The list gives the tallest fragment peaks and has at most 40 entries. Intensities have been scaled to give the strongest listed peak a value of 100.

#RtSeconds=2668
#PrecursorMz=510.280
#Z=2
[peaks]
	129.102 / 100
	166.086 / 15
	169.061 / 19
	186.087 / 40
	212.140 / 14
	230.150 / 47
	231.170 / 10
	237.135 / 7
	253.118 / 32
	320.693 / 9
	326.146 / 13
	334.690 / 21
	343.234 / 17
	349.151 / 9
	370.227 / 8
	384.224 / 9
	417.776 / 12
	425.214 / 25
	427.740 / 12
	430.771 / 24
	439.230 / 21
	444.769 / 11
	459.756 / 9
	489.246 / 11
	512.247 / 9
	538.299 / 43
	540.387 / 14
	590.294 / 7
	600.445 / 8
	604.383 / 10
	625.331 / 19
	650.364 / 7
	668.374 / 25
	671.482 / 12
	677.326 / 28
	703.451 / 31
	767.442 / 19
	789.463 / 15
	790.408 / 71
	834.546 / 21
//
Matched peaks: y1 +F at 166.086, y2 +S at 253.118, y4 +HV at 489.246, y5 +T at 590.294, y6 +S at 677.326, y7 +I at 790.408, y8 2+ +K at 459.756, b2 +TK at 230.150, b3 +I at 343.234, b6 +STH at 668.374, b6 2+ at 334.690, b7 +V at 767.442, b7 2+ at 384.224, b8 2+ +S at 427.740, b2-H2O at 212.140, b6-H2O at 650.364, internal HV at 237.135, internal STH at 326.146, internal STHV at 425.214, internal ISTH at 439.230
Sequence: TKISTHVSF (0.99)
Mods: none
Molecular formula: C46H74N12O14
Matched intensity: 49%
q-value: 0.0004
Looks chimeric with: GQYAKKLVL (2+, m/z 510.32): b2 at 186.087, y2 at 231.170, b3 at 349.151, y5 at 600.445, y6 at 671.482, b7 at 789.463, y7 at 834.546

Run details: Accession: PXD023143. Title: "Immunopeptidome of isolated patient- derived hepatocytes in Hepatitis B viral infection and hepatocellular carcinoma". Biological source: Homo sapiens. Recorded for this sample: extract: HLA-I bound peptides (immunoprecipitation). There was no protease digestion in this experiment. Fragmentation was carried out by HCD, with Orbitrap Fusion Lumos as the instrument.